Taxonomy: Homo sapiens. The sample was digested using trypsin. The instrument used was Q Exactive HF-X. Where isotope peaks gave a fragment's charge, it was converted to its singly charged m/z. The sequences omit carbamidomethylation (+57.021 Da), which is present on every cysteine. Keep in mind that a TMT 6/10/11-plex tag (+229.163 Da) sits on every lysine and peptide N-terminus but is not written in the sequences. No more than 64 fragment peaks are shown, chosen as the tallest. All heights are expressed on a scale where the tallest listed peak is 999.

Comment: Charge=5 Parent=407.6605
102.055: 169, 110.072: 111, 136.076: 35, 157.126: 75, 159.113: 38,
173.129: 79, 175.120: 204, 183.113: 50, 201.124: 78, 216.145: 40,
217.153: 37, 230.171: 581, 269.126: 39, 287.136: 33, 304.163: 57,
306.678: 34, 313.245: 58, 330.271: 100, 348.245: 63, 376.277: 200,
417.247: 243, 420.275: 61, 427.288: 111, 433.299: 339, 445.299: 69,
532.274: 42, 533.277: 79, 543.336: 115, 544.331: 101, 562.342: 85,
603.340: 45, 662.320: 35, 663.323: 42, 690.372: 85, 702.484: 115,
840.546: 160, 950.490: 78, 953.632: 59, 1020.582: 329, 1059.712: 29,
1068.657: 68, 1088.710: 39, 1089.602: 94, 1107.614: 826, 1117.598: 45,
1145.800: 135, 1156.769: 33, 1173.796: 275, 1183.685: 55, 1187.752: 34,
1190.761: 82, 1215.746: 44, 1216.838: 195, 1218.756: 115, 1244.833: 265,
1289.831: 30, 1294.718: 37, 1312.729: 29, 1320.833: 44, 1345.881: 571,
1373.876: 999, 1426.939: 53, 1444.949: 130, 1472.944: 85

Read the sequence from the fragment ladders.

The neutral mass of the precursor (m/z 407.6605, 5+) is 2033.266 Da.

y-ion series, C-terminus onward, starting at 19.018 (water plus a proton):
y1 376.277: +357.259 = K(+229.16)
y2 433.299: +57.022 = G
y3 562.342: +129.043 = E
y? 1218.756: +656.414 = a gap, not read here
Step from the final y ion to the whole peptide (MH+): 815.52 = a gap, not read here

From the N-terminus, the b series, with one proton (1.007) as its origin:
b? 1173.796: +1172.789 = a gap, not read here
b? 1244.833: +71.037 = A
b? 1373.876: +129.043 = E
b? 1472.944: +99.068 = V
MH+ less water exceeds the last b ion by 543.32, corresponding to a gap that fits K(+229.16) + W (order open)

Between the cleavages of b 1173.796 and y 1218.756, by the precursor mass: 357.27 = K(+229.16)

Reading, N- to C-terminus: [815.52]KAEVEGK (unresolved stretches are given as masses).

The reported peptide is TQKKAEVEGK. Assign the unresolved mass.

Gap 815.52 -> [TMT6plex]-TQK[TMT6plex] (815.527)
Peptide mass: 2033.266 Da (calculated).

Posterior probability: 99%
Ion assignments: 376.277 y1; 433.299 y2; 217.153 y2 2+; 562.342 y3; 1218.756 y7; 1173.796 b4; 1244.833 b5; 1373.876 b6; 1472.944 b7; 544.331 y3-H2O; 1156.769 b4-NH3; 1145.800 a4; 1216.838 a5; 1345.881 a6; 1444.949 a7; 102.055 immonium E; 230.171 whole tag